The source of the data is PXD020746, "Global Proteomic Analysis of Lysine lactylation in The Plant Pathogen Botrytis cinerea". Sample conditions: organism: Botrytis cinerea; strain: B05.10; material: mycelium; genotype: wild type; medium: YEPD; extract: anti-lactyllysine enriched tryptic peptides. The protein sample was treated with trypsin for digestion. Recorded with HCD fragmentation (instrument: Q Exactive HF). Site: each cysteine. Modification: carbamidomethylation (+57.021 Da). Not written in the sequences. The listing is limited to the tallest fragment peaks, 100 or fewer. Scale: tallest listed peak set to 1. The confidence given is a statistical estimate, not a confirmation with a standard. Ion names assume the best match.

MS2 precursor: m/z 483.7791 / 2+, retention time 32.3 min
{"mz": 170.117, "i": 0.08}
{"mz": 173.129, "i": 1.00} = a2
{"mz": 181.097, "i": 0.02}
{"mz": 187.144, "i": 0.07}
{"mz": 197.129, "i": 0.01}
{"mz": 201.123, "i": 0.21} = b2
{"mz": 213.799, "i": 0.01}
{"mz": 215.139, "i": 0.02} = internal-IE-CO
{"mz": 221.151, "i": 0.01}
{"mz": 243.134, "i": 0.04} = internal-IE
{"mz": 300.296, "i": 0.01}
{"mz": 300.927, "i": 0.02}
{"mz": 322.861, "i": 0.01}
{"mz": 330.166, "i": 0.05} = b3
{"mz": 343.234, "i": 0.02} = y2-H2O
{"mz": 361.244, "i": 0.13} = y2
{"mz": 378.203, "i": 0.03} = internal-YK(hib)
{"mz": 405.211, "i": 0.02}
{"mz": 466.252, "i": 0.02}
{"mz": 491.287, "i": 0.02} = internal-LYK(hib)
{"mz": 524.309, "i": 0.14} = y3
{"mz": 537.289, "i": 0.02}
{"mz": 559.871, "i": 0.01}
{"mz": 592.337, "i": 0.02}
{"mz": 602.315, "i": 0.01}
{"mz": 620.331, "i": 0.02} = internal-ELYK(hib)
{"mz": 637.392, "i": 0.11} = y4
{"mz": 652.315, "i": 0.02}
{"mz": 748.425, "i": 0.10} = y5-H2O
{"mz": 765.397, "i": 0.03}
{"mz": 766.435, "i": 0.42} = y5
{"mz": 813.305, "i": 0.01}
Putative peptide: SIELYK(hib)K
Confidence: moderate
Other contenders: SIELYKK(hib) (very weak)
Positional isomers that this scan does not fully resolve.
Neutral mass: 965.544 Da